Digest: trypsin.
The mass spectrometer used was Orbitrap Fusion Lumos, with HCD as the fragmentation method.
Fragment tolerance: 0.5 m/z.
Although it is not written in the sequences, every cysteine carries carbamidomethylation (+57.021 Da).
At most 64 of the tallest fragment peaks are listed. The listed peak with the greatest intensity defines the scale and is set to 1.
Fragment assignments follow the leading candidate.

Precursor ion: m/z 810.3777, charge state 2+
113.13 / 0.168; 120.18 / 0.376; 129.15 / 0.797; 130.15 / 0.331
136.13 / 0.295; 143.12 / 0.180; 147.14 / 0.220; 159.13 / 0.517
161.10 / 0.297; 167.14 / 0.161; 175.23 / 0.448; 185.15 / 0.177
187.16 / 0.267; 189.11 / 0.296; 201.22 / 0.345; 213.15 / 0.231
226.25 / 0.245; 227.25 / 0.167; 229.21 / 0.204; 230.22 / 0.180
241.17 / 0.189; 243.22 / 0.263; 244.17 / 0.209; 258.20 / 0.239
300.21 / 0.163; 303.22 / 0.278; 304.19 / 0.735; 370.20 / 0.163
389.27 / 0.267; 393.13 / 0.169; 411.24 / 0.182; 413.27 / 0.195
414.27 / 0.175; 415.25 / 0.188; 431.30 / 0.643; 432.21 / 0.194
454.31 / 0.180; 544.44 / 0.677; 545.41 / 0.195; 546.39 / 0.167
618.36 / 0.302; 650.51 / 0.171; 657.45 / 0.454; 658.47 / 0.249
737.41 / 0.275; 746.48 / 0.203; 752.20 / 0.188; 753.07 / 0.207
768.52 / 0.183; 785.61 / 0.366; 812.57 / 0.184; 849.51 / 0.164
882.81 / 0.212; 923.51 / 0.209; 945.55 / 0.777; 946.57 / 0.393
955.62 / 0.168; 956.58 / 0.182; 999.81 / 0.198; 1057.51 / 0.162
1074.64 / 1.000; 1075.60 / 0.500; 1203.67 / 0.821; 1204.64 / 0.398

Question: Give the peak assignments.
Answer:
mz,ion
175.23,y1 +R
303.22,y2 +Q
431.30,y3 +Q
544.44,y4 +I
657.45,y5 +I
785.61,y6 +Q
945.55,y7 +C
1074.64,y8 +E
1203.67,y9 +E
189.11,b2 +GM
304.19,b3 +D
413.27,y3-H2O
768.52,y6-NH3
161.10,a2
389.27,a4
432.21,y3+i
545.41,y4+i
658.47,y5+i
946.57,y7+i
1075.60,y8+i
1204.64,y9+i

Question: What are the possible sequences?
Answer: GMDLEECQIIQQR (prob. 99%)